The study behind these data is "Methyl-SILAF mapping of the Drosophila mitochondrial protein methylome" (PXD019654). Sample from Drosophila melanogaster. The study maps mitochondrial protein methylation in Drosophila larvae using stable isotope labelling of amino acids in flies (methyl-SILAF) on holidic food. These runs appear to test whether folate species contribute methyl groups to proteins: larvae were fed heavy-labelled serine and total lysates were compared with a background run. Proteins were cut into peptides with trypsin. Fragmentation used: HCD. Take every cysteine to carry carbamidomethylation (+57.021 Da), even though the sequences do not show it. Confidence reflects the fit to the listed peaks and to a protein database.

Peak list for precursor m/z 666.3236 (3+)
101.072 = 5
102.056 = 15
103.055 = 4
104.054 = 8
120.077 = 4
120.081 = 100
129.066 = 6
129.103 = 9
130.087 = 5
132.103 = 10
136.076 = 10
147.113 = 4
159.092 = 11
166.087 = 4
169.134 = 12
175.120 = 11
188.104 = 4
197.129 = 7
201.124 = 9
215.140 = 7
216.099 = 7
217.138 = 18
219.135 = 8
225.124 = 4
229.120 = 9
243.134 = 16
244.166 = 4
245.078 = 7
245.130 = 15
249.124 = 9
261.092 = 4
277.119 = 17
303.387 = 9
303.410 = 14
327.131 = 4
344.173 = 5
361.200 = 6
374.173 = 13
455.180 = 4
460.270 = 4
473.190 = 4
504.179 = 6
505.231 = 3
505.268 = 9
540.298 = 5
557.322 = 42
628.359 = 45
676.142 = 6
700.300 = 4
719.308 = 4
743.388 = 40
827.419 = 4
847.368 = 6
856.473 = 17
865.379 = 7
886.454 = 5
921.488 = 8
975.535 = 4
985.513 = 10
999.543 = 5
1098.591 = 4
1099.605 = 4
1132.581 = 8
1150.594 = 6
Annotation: 175.120 is y_1, 361.200 is y_2, 460.270 is y_3, 557.322 is y_4, 628.359 is y_5, 743.388 is y_6, 856.473 is y_7, 985.513 is y_8, 1132.581 is y_9, 245.130 is b_2, 374.173 is b_3, 865.379 is b_7, 344.173 is y_2-NH3, 540.298 is y_4-NH3, 700.300 is b_6-H2O, 847.368 is b_7-H2O, 217.138 is a_2, 169.134 is internal PV-CO, 197.129 is internal PV, 201.124 is internal LD-CO, 215.140 is internal EL-CO, 225.124 is internal EL-H2O, 229.120 is internal LD, 243.134 is internal EL, 245.078 is internal ED, 249.124 is internal TF, 261.092 is internal ME, 277.119 is internal FE, 504.179 is internal MEDQ, 505.231 is internal FELD, 101.072 is Imm-Q, 102.056 is Imm-E, 104.054 is Imm-M, 120.081 is Imm-F, 159.092 is Imm-W
Possible identities:
1) IMEDQTFFELDAPVWR, very high, 99%
Modifications: none
Monoisotopic mass: 1995.9400 Da
Mass error: +4.5 ppm
Explained intensity: 74%
Bonds covered: 11 of 15
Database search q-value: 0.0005
Protein match: Pyruvate dehydrogenase E1 component subunit beta, mitochondrial (Pdhb, Q7K5K3)
Organism: Drosophila melanogaster
Order not fixed by the main ion series: I1-M2, D4-F7